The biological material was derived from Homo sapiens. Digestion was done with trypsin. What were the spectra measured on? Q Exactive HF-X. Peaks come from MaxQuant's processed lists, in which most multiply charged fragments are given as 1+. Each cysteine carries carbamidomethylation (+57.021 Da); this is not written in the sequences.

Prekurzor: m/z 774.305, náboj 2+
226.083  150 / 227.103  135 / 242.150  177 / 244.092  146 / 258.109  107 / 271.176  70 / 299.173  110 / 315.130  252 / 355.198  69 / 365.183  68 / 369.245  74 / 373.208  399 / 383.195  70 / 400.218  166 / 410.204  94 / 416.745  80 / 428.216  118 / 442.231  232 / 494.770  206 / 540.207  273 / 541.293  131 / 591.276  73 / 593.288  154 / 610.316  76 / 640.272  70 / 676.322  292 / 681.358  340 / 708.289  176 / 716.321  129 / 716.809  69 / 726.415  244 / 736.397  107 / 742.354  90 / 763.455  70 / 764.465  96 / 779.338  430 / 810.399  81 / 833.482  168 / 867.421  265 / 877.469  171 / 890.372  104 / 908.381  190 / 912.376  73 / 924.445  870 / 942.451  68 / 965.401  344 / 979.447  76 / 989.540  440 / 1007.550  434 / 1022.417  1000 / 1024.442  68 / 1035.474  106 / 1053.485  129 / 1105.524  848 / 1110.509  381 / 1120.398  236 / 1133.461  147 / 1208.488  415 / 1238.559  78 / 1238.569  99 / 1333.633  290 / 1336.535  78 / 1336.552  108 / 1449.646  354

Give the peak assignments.
373.208 is y3 +PEK, 540.207 is y4 +S(ph), 1120.398 is y10, 242.150 is b3 +LGA, 299.173 is b4 +G, 428.216 is b5 +E, 355.198 is y3-H2O, 442.231 is y4-H3PO4, 541.293 is y5-H3PO4, 779.338 is y7-H3PO4, 908.381 is y8-H3PO4, 965.401 is y9-H3PO4, 1022.417 is y10-H3PO4, 1208.488 is y12-H3PO4, 640.272 is y13-H3PO4++, 1336.535 is y14-H3PO4, 410.204 is b5-H2O, 271.176 is a4, 400.218 is a5, 226.083 is int(GEG-H2O), 244.092 is int(GEG), 258.109 is int(AGE), 315.130 is int(GAGE)

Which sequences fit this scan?
LGAGEGGEAS(ph)VS(ph)PEK
Confidence: firm, 99%